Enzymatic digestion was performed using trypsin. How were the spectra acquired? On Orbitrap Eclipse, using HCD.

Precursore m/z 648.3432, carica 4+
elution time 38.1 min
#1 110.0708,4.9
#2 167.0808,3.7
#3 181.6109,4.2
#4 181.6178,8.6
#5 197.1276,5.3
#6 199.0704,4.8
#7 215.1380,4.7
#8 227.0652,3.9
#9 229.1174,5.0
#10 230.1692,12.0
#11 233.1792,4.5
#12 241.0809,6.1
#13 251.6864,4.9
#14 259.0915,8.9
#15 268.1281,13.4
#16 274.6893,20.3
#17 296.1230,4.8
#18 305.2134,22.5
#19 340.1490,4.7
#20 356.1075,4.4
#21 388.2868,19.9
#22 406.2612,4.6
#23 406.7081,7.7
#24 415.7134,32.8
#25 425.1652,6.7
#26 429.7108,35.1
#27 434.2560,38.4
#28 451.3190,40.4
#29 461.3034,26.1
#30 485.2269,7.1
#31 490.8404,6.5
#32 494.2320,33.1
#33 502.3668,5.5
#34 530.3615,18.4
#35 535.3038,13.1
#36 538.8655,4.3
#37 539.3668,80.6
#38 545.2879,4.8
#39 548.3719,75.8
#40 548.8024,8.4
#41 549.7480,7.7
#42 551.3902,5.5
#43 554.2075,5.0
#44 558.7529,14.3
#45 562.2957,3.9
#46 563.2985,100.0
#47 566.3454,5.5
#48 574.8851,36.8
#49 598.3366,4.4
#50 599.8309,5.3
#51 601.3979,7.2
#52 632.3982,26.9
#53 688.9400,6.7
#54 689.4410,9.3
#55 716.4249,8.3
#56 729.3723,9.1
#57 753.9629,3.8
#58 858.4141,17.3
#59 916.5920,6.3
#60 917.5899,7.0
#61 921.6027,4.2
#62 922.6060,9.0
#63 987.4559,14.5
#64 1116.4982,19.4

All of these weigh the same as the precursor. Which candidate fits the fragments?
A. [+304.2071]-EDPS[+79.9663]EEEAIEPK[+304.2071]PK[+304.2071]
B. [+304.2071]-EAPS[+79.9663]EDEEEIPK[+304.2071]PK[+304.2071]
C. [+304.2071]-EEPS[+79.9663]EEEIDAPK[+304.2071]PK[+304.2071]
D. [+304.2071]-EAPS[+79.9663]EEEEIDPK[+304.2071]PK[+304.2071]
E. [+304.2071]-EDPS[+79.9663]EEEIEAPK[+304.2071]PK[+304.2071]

C ([+304.2071]-EEPS[+79.9663]EEEIDAPK[+304.2071]PK[+304.2071]). b and y ion matches: 6 for A, 6 for B, 10 for C, 6 for D and 7 for E.

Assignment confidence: firm, 99%
Matched peaks:
  229.1174 internal ID
  241.0809 internal EE-18
  259.0915 internal EE
  274.6893 y2^2
  305.2134 intact tag
  406.2612 a1
  434.2560 b1
  451.3190 y1
  490.8404 y3^2
  530.3615 y2-18
  535.3038 a2
  539.3668 y4^2
  545.2879 b2-18
  548.3719 y2
  563.2985 b2
  574.8851 y5^2
  601.3979 internal APK[+304.2071]
  632.3982 y6^2
  688.9400 y7^2
  689.4410 y7^2 M+1
  716.4249 internal DAPK[+304.2071]
  729.3723 b4-98
  858.4141 b5-98
  987.4559 b6-98
  1116.4982 b7-98